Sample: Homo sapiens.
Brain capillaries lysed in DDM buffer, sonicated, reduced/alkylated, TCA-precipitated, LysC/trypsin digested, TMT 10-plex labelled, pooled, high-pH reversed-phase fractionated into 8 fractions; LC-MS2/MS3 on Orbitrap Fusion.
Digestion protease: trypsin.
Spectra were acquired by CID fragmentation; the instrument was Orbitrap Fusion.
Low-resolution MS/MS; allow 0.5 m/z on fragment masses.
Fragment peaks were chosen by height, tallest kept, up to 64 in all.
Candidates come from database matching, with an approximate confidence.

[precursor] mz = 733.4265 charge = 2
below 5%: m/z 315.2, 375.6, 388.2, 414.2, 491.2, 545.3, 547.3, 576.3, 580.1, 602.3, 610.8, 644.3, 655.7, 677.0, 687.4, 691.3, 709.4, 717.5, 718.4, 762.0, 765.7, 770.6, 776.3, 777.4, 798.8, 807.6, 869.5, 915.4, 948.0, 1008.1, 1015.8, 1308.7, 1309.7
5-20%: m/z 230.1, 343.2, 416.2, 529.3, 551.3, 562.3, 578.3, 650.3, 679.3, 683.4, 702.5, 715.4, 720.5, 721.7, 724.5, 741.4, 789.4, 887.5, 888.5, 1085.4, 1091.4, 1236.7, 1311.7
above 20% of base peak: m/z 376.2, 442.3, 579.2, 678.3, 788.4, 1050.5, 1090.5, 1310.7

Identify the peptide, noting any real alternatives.
(tmt)-WYVPLSDK(tmt)
Match confidence: 0.99

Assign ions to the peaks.
376.2 is y1, 388.2 is a1, 416.2 is b1, 491.2 is y2, 551.3 is a2, 562.3 is b2-NH3, 578.3 is y3, 579.2 is b2, 580.1 is b2+i, 650.3 is a3, 678.3 is b3, 679.3 is b3+i, 691.3 is y4, 724.5 is p-H2O^2, 788.4 is y5, 789.4 is y5+i, 869.5 is y6-H2O, 887.5 is y6, 888.5 is b5, 1050.5 is y7, 1090.5 is b7, 1091.4 is b7+i

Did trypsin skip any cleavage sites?
None were missed.

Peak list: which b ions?
b1, b2, b3, b5 and b7.

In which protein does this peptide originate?
AP-1 complex subunit sigma-2 (AP1S2, P56377), residues 18 to 25.